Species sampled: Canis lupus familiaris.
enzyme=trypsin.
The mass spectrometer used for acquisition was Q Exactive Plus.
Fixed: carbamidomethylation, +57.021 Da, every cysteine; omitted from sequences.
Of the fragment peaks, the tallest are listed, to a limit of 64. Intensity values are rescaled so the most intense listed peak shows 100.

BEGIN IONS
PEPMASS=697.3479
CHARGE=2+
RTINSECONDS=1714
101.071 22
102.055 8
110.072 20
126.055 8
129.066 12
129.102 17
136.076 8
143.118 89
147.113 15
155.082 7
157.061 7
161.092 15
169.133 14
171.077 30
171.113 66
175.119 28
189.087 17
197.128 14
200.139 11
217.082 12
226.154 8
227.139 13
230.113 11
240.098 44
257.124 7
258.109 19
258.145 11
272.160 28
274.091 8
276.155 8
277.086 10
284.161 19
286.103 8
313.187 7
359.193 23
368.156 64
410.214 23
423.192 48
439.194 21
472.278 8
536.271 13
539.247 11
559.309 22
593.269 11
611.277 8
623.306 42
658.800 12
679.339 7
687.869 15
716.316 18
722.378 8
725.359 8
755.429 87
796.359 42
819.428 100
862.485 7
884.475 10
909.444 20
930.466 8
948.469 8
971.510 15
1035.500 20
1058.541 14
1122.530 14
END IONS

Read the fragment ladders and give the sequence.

The precursor appears at m/z 697.3479 with charge 2+; its neutral mass is 1392.681 Da.

The y ions, taken from the C-terminus, build up from water plus a proton (19.018):
y1 147.113: +128.095 = K
y2 276.155: +129.042 = E
y3 423.192: +147.037 = M(+15.99)
y4 536.271: +113.079 = L/I
y5 623.306: +87.035 = S
y6 722.378: +99.072 = V
y7 819.428: +97.050 = P
y8 948.469: +129.041 = E
y9 1035.500: +87.031 = S
y10 1122.530: +87.030 = S
Gap from the last y ion to MH+: 271.16 = a gap that this step does not resolve

b series, N-terminal end first, starting from the mass of a proton (1.007):
b2 171.113: +170.106 = a gap that could be A + V, or G + L/I
b3 272.160: +101.047 = T
b4 359.193: +87.033 = S
b(n) 971.510: +612.317 = a gap that this step does not resolve
Mass difference, last b ion to MH+ minus H2O: 404.17 = a gap that this step does not resolve

These singly charged ions give only part of the sequence: [gap 170.106]TSSEPVSLM[+15.9949]EK. L is written for L/I.

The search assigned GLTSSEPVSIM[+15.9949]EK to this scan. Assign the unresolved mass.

GL weighs 170.106, for the gap of 170.106.
Calculated mass 1392.681 Da; observed 1392.681 Da.

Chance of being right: 99%
Explained peaks: 819.428 (y7), 143.118 (a2), 755.429 (y7-64), 171.113 (b2), 423.192 (y3), 623.306 (y5), 171.077 (TS-18 internal), 272.160 (b3), 410.214 (y7^2), 359.193 (b4), 559.309 (y5-64), 1035.500 (y9), 284.161 (PVS internal), 189.087 (TS internal), 129.102 (y1-18), 147.113 (y1), 161.092 (TS-28 internal), 971.510 (b10), 1058.541 (y10-64), 197.128 (PV internal), 1122.530 (y10), 169.133 (PV-28 internal), 536.271 (y4), 217.082 (SE internal), 258.145 (y2-18), 884.475 (y8-64), 277.086 (M[+15.9949]E internal), 722.378 (y6), 102.055 (imm. E), 930.466 (y8-18), 276.155 (y2), 948.469 (y8), 472.278 (y4-64)